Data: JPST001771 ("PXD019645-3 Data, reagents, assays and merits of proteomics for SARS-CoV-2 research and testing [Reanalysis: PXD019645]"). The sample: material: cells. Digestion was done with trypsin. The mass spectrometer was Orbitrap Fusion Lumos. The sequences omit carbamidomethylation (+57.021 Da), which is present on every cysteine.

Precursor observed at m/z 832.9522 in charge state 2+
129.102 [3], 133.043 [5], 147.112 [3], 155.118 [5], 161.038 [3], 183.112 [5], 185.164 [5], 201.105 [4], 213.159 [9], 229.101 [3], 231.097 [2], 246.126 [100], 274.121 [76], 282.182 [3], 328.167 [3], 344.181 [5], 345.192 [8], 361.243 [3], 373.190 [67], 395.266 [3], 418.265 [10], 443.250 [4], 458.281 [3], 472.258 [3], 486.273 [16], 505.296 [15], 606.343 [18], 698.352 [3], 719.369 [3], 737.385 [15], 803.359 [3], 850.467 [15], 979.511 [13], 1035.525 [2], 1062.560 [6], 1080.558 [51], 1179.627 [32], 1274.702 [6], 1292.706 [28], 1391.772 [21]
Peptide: CIVLVTELMTSGTLK
Assignment confidence: very high
Competing matches: nothing close
Modified residues: only the fixed ones | Molecular formula: C72H129N17O23S2 | Share of listed intensity explained: 92% | Backbone bonds with an ion: 12 of 14 | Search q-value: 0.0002 | Neutral mass: 1663.890 Da | Residues the ladder does not order: C1-I2, T13-L14
Explained peaks:
129.102	y1-H2O
133.043	a1
147.112	y1
185.164	IV-CO internal
213.159	IV internal
231.097	TE internal
246.126	a2
274.121	b2
344.181	TEL internal
345.192	a3
361.243	y3
373.190	b3
418.265	y4
443.250	LVTE internal
458.281	a4
486.273	b4
505.296	y5
606.343	y6
719.369	y7-H2O
737.385	y7
850.467	y8
979.511	y9
1080.558	y10
1179.627	y11
1274.702	y12-H2O
1292.706	y12
1391.772	y13